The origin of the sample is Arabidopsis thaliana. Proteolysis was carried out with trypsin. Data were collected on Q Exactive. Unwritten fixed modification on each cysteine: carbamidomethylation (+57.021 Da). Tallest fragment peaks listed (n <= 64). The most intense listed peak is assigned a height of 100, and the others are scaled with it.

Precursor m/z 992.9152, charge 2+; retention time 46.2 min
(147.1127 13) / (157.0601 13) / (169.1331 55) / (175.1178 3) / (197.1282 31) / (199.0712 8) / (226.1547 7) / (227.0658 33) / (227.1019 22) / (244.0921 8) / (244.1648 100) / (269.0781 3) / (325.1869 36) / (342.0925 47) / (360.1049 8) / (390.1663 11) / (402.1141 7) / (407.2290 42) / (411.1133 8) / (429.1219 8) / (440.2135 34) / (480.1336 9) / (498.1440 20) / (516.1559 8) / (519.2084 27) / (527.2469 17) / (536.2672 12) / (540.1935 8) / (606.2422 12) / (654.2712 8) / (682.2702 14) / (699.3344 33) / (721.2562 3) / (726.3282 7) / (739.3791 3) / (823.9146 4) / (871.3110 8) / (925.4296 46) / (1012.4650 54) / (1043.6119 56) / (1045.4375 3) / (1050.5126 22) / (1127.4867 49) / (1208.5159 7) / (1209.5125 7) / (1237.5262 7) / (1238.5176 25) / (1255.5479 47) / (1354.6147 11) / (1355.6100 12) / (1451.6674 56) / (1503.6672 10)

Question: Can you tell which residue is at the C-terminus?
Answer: Lysine, written K.

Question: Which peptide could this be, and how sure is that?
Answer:
1. EDDSSPVQDSPEYEYPK [very high]

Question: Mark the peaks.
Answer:
147.1127  y1
244.1648  y2
407.2290  y3
536.2672  y4
699.3344  y5
925.4296  y7
1012.4650  y8
1127.4867  y9
1255.5479  y10
1354.6147  y11
1451.6674  y12
360.1049  b3
226.1547  y2-H2O
1237.5262  y10-H2O
1238.5176  y10-NH3
227.0658  b2-H2O
342.0925  b3-H2O
429.1219  b4-H2O
516.1559  b5-H2O
169.1331  PV-CO internal
197.1282  PV internal
227.1019  PE internal
244.0921  QD internal
325.1869  PVQ internal
390.1663  PEY internal
440.2135  PVQD internal
519.2084  PEYE internal
527.2469  PVQDS internal
682.2702  PEYEY internal
1355.6100  y11 M+1

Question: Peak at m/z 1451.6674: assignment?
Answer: m/z 1451.6674 is identified as y12, representing the last 12 residues (PVQDSPEYEYPK), charge 1+.

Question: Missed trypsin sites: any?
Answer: None present.

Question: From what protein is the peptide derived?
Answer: Trafficking protein particle complex II-specific subunit 120 homolog (TRS120, Q9FY61), residues 919 to 935 (not unique: other genes encoding it, 2).